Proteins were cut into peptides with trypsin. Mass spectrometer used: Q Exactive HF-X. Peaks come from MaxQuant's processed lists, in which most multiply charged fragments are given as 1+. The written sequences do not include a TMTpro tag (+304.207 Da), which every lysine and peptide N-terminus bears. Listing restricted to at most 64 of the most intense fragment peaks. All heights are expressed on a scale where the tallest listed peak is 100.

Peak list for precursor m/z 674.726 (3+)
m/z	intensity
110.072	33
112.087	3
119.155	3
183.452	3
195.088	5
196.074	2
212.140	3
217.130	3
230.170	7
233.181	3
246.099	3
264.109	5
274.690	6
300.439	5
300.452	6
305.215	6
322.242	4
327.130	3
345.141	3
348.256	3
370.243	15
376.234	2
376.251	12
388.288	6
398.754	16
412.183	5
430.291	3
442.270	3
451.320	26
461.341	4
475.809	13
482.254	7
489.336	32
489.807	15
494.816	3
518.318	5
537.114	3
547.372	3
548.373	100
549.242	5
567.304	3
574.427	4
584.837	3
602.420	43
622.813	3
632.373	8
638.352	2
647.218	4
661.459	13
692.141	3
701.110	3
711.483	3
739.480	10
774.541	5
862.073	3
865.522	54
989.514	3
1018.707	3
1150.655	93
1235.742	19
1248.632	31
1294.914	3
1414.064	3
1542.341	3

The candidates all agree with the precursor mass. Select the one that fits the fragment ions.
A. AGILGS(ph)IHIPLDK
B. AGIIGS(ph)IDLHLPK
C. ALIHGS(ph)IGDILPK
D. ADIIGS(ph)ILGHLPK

Option C: ALIHGS(ph)IGDILPK. b and y ions matched: 3 for A, 5 for B, 14 for C and 5 for D.

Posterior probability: 0.99
What each peak is: 110.072 is immonium H, 195.088 is int(HG), 274.690 is y2 2+, 305.215 is cleaved tag, 348.256 is a1, 370.243 is b4 2+, 376.251 is b1, 398.754 is b5 2+, 451.320 is y1, 461.341 is a2, 482.254 is b6 2+, 489.336 is b2, 489.807 is b7-H3PO4 2+, 518.318 is b8-H3PO4 2+, 548.373 is y2, 567.304 is b8 2+, 574.427 is a3, 602.420 is b3, 632.373 is b10-H3PO4 2+, 661.459 is y3, 711.483 is a4, 739.480 is b4, 774.541 is y4, 865.522 is b6-H3PO4, 1150.655 is b9-H3PO4, 1248.632 is b9